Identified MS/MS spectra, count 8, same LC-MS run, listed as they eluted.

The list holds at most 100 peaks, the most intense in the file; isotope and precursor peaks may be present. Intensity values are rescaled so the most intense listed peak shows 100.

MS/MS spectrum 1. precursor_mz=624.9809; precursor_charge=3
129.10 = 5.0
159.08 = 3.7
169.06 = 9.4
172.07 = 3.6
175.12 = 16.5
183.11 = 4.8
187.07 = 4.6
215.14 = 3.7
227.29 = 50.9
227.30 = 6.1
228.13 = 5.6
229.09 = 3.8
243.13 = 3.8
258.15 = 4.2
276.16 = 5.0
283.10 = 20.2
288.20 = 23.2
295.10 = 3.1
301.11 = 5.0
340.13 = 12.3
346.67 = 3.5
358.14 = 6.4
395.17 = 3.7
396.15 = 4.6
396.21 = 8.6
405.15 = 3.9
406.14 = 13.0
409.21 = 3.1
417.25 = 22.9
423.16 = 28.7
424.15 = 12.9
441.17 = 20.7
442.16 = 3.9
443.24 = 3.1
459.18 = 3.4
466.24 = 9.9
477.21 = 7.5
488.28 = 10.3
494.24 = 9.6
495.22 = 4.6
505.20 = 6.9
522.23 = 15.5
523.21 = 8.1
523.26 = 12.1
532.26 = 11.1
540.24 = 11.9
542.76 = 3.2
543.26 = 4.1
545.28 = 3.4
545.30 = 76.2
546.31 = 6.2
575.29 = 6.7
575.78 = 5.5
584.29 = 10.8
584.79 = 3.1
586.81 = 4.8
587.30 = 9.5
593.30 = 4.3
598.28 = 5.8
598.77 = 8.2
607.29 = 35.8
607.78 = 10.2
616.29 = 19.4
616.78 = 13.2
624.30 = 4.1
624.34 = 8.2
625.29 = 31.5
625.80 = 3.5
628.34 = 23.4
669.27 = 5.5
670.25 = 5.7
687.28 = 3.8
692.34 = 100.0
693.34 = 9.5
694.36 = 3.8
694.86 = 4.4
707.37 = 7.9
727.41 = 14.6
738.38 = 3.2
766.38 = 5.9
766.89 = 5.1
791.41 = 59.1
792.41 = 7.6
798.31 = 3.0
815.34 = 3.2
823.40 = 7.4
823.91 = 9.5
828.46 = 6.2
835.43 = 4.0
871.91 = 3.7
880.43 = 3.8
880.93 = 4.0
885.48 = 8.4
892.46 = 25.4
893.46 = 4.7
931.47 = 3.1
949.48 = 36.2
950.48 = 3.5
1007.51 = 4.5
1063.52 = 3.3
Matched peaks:
ion	m/z
y2 +EK	276.16
y5 +PVD	587.30
y11++	586.81
y13++ +SQ	694.36
y15++ +GS	766.38
y16++ +N	823.40
y17++ +N	880.43
b2 +IN	228.13
b14++	692.34
y1-H2O	129.10
y2-H2O	258.15
y17-NH3++	871.91
y13++ isotope	694.86
y15++ isotope	766.89
y16++ isotope	823.91
y17++ isotope	880.93
Hits:
1. INNGSSQADGTLKPVDEK: firm
Chemical formula: C77H129N23O31
Calculated mass: 1871.9225 Da
Cleavages seen: 8 of 17
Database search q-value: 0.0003

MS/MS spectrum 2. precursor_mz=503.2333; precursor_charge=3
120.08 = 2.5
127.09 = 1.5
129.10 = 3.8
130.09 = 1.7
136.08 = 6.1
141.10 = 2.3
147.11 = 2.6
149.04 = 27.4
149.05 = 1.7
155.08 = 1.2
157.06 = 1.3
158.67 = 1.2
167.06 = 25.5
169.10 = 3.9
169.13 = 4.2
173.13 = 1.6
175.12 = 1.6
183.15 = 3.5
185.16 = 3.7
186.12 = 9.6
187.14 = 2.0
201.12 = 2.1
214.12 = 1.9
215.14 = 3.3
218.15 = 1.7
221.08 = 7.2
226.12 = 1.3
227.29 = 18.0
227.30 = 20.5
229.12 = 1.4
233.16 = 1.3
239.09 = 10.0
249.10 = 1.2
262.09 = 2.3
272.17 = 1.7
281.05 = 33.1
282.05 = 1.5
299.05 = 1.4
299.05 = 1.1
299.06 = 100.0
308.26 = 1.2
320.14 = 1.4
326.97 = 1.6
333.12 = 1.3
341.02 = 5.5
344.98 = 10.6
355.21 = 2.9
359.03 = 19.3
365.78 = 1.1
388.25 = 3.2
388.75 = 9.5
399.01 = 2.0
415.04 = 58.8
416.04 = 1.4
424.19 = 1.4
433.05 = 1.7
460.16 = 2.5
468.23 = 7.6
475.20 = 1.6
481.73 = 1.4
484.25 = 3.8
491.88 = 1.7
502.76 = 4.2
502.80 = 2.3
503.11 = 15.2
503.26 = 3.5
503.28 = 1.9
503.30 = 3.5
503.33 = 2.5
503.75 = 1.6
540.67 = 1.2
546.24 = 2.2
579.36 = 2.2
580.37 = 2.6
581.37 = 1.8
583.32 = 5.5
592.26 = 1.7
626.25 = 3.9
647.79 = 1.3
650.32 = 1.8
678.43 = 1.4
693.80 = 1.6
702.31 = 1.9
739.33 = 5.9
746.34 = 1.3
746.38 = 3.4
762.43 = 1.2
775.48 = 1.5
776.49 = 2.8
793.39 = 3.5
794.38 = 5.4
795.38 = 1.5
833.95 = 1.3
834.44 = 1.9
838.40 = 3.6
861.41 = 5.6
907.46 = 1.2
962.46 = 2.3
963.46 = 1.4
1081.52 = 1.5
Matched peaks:
ion	m/z
y1 +K	147.11
y2 +A	218.15
y3 +H	355.21
y4 +E	484.25
y5 +V	583.32
y6 +Y	746.38
y7 +D	861.41
y8 +T	962.46
y8++	481.73
y11++ +M(ox)NA	647.79
b2 +NV	214.12
b4 +M(ox)N	475.20
b5 +A	546.24
y1-H2O	129.10
y1-NH3	130.09
y2-NH3	201.12
a2	186.12
imm(Y)	136.08
y8 isotope	963.46
Hits:
1. NVM(ox)NATDYVEHAK: good
Chemical formula: C63H98N18O23S
Calculated mass: 1506.6773 Da
Cleavages seen: 10 of 12
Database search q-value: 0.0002

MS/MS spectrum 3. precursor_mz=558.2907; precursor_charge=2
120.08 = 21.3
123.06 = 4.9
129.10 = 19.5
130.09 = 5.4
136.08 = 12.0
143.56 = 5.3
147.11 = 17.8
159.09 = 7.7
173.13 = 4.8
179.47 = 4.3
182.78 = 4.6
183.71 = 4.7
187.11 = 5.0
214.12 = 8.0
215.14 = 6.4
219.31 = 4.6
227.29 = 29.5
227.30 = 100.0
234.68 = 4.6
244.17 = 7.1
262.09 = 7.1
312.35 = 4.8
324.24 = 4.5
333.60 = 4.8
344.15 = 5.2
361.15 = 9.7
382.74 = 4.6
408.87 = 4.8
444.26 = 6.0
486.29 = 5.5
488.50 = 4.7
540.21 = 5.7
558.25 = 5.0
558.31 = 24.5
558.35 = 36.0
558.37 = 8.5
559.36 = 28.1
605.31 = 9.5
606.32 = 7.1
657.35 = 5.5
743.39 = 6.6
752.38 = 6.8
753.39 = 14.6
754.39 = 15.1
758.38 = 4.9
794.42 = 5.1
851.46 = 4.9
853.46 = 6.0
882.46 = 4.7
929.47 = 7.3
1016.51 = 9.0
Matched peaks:
ion	m/z
y1 +K	147.11
y4 +PLE	486.29
y6 +QE	743.39
y7 +W	929.47
y8 +S	1016.51
b2 +VS	187.11
y1-H2O	129.10
y1-NH3	130.09
imm(W)	159.09
Hits:
1. VSWQEPLEK: good
Chemical formula: C51H78N12O16
Calculated mass: 1114.5659 Da
Cleavages seen: 5 of 8
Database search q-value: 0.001

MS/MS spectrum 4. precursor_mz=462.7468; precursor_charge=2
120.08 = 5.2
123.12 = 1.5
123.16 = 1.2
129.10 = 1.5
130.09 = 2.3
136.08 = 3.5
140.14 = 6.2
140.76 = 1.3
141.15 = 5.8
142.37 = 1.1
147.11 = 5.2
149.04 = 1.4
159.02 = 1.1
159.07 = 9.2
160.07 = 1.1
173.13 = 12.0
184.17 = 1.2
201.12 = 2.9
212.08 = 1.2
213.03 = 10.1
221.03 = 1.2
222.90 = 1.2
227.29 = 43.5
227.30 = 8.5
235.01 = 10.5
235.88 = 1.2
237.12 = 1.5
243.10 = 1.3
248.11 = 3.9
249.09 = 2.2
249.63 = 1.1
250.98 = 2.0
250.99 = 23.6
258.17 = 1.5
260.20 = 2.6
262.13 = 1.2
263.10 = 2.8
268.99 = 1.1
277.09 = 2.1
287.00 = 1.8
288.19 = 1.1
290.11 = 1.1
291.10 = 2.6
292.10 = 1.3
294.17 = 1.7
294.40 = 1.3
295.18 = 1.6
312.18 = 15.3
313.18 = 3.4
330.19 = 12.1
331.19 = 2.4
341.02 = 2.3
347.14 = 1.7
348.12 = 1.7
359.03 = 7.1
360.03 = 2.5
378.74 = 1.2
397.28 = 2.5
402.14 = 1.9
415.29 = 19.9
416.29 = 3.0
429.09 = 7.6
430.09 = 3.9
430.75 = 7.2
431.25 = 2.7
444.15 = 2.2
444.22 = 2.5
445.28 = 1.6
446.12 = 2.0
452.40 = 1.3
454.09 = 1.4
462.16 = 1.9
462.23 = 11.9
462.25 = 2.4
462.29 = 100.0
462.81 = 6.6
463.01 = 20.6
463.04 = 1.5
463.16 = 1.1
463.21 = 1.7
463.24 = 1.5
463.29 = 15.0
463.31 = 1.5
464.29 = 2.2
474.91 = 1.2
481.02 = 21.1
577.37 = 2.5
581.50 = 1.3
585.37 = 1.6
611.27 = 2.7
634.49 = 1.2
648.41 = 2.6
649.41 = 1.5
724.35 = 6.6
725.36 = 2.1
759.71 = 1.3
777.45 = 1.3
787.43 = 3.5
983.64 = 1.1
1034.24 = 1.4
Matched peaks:
ion	m/z
y1 +K	147.11
y2 +L	260.20
y5 +LGF	577.37
y6 +A	648.41
y7 +E	777.45
b2 +M(ox)E	277.09
b3 +A	348.12
y1-H2O	129.10
y1-NH3	130.09
a2	249.09
p-CH4SO++	430.75
imm(F)	120.08
p-CH4SO++ isotope	431.25
y6 isotope	649.41
Hits:
1. M(ox)EALGFLK: good
Chemical formula: C42H69N9O12S
Calculated mass: 923.4786 Da
Cleavages seen: 5 of 7
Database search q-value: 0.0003

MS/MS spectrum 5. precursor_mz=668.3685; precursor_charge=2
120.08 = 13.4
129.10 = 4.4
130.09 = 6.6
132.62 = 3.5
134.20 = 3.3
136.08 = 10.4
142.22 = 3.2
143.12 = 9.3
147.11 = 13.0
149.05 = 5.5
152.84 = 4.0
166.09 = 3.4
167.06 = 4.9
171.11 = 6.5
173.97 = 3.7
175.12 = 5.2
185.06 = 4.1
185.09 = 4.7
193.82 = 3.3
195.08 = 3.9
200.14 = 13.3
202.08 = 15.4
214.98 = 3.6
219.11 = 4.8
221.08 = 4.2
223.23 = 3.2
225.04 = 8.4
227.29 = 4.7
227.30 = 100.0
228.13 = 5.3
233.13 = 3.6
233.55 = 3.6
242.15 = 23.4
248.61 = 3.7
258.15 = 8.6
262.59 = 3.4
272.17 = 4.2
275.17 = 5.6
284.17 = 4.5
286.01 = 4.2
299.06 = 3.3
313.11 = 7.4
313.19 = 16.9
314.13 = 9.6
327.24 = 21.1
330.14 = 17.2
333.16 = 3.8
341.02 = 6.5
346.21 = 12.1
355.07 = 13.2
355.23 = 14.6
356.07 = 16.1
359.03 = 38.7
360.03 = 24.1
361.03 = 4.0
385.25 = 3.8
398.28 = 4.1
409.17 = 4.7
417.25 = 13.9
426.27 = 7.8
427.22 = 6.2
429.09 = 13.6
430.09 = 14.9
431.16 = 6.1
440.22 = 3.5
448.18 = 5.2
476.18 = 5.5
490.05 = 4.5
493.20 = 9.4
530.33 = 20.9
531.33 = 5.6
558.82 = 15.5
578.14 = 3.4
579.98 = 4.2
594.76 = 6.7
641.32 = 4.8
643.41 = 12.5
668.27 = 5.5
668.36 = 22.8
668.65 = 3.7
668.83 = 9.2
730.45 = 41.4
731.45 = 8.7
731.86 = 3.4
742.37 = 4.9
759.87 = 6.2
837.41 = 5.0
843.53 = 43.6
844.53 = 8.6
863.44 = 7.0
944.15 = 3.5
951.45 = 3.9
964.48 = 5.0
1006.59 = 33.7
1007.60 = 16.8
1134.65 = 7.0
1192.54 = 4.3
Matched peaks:
ion	m/z
y1 +K	147.11
y2 +Q	275.17
y3 +A	346.21
y4 +A	417.25
y5 +L	530.33
y6 +I	643.41
y7 +S	730.45
y8 +L	843.53
y9 +Y	1006.59
y10 +Q	1134.65
b2 +SN	202.08
b3 +Q	330.14
b4 +Y	493.20
y1-H2O	129.10
y1-NH3	130.09
y2-NH3	258.15
y10-H2O++	558.82
b2-NH3	185.06
b3-NH3	313.11
b4-NH3	476.18
internal SILA	385.25
imm(Y)	136.08
y5 isotope	531.33
y7 isotope	731.45
y8 isotope	844.53
y9 isotope	1007.60
Hits:
1. SNQYLSILAAQK: firm
Chemical formula: C59H98N16O19
Calculated mass: 1334.7194 Da
Cleavages seen: 10 of 11
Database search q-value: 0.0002

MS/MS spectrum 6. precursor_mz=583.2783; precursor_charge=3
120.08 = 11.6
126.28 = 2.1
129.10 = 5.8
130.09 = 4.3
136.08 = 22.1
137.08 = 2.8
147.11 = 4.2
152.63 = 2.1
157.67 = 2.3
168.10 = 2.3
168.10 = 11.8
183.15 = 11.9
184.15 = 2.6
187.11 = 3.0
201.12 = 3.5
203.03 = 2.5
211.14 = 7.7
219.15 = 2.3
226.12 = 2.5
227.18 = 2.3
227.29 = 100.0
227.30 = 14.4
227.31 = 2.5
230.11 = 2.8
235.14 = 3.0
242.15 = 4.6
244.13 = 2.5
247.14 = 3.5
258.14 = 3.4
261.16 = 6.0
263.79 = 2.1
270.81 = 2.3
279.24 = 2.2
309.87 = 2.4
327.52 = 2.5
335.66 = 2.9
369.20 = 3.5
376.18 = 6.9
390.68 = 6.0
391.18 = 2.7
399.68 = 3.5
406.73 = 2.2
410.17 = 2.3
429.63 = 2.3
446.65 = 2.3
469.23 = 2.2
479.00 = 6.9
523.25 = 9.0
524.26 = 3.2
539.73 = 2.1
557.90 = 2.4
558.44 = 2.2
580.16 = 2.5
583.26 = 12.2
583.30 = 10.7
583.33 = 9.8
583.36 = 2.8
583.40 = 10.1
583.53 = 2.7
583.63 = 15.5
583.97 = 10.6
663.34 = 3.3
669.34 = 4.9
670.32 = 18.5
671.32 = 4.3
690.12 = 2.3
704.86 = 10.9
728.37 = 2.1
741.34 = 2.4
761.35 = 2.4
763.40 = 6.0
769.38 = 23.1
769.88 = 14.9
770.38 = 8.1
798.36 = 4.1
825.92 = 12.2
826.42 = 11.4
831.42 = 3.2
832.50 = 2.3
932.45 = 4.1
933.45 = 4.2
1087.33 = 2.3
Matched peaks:
ion	m/z
y1 +K	147.11
y2 +N	261.16
y3 +D	376.18
y4 +F	523.25
y5 +F	670.32
y5++	335.66
y7 +YV	932.45
b2 +IQ	242.15
y1-H2O	129.10
y1-NH3	130.09
y2-NH3	244.13
b7-H2O	798.36
internal FFD	410.17
imm(F)	120.08
imm(Y)	136.08
imm(Y) isotope	137.08
y4 isotope	524.26
y5 isotope	671.32
y7 isotope	933.45
Hits:
1. IQDEQTTYVFFDNK: firm
Chemical formula: C79H114N18O27
Calculated mass: 1746.8101 Da
Cleavages seen: 7 of 13
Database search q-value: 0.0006

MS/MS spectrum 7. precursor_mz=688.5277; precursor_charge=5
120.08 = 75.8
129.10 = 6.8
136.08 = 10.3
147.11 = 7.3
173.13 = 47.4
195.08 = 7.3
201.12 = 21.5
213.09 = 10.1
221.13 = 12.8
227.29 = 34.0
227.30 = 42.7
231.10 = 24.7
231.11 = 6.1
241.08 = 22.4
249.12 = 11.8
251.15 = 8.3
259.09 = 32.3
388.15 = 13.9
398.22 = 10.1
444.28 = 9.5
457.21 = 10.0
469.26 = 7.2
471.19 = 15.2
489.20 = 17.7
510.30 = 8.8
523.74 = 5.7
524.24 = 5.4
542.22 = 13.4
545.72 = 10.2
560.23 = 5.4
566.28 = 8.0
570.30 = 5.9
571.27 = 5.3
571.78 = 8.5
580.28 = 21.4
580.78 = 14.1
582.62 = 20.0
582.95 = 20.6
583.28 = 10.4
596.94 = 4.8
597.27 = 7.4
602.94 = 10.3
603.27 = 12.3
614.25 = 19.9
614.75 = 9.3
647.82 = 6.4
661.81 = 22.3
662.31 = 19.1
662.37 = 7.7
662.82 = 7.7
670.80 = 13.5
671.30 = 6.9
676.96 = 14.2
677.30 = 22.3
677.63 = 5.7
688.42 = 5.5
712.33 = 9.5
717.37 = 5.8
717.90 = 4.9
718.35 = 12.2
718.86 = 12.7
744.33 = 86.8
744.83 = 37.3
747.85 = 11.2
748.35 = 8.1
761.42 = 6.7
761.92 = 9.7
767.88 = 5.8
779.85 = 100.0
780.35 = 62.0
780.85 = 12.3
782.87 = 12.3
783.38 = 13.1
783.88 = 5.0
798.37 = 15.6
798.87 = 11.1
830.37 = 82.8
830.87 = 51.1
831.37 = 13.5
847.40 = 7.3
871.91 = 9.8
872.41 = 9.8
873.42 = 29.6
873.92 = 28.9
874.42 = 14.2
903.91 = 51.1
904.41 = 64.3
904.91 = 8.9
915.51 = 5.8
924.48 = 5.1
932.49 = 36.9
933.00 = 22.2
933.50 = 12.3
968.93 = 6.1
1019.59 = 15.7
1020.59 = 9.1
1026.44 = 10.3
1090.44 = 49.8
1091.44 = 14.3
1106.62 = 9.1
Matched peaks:
ion	m/z
y1 +K	147.11
y6	662.37
y9 +GPV	915.51
y17++	873.42
y17+++	582.62
b8++	523.74
b9++ +L	580.28
b10++ +Y	661.81
b11++ +L	718.35
b12++ +E	782.87
b13++ +E	847.40
y1-H2O	129.10
b9-H2O++	571.27
imm(F)	120.08
imm(Y)	136.08
b8++ isotope	524.24
b9++ isotope	580.78
y17+++ isotope	582.95
y17+++ 2nd isotope	583.28
b10++ isotope	662.31
b10++ 2nd isotope	662.82
b11++ isotope	718.86
b12++ isotope	783.38
b12++ 2nd isotope	783.88
y17++ isotope	873.92
y17++ 2nd isotope	874.42
Hits:
1. DERPHFYTLYLEEPDSSGHSYGPVSSEVIK: good
Chemical formula: C154H224N38O52
Calculated mass: 3437.6052 Da
Cleavages seen: 9 of 29
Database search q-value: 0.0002

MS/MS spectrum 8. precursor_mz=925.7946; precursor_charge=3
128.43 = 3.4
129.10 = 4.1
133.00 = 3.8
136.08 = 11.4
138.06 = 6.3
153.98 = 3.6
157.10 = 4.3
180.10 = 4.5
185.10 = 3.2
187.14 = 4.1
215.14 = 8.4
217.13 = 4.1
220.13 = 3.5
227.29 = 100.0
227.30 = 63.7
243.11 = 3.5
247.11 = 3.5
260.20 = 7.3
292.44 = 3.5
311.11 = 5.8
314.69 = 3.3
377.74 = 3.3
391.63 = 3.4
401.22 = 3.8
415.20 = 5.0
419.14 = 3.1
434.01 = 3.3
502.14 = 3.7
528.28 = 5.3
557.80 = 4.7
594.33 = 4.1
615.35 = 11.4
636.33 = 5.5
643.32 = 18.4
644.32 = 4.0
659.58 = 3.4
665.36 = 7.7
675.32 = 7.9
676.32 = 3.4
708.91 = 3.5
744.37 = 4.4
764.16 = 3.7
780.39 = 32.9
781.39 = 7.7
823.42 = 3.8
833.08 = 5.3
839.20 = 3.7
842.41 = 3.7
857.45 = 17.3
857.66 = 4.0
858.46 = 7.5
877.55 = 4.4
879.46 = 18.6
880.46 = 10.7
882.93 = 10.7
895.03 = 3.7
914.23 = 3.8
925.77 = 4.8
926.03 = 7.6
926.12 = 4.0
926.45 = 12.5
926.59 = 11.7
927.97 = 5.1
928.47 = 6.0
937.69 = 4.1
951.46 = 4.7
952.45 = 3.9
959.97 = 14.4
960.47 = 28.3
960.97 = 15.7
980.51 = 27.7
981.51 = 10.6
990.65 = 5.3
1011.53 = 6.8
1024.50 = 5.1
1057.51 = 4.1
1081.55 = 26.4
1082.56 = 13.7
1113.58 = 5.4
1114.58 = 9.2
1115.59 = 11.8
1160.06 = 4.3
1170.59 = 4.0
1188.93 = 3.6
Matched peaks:
ion	m/z
y2 +LK	260.20
y5 +NGY	594.33
y6 +A	665.36
y7 +D	780.39
y8 +V	879.46
y9 +T	980.51
y10 +T	1081.55
y15++	882.93
y17++ +PG	959.97
b2 +IT	215.14
b6	615.35
b8 +NQ	857.45
b10 +PG	1011.53
y1-H2O	129.10
y17-CH4SO++	927.97
a2	187.14
internal ANG	243.11
internal PFGV	401.22
internal PGPY	415.20
internal PGPYI	528.28
internal PFGVNQ	643.32
internal PGPYIM(ox)	675.32
imm(Y)	136.08
internal PFGVNQ isotope	644.32
internal PGPYIM(ox) isotope	676.32
y7 isotope	781.39
b8 isotope	858.46
y8 isotope	880.46
y17-CH4SO++ isotope	928.47
y17++ isotope	960.47
y17++ 2nd isotope	960.97
y9 isotope	981.51
y10 isotope	1082.56
Hits:
1. ITPFGVNQPGPYIM(ox)YTTVDANGYLK: good
Chemical formula: C128H191N29O38S
Calculated mass: 2774.3626 Da
Cleavages seen: 11 of 24
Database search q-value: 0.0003

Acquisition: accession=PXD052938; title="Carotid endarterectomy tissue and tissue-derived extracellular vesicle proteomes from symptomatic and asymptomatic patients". Sampled organism(s): Homo sapiens. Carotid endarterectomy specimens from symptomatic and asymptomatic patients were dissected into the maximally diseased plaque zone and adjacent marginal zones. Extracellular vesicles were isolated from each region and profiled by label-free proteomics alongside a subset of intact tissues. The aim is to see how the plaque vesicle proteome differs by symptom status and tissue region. Enzyme used for proteolysis: trypsin. Setup: Orbitrap Exploris 480, HCD.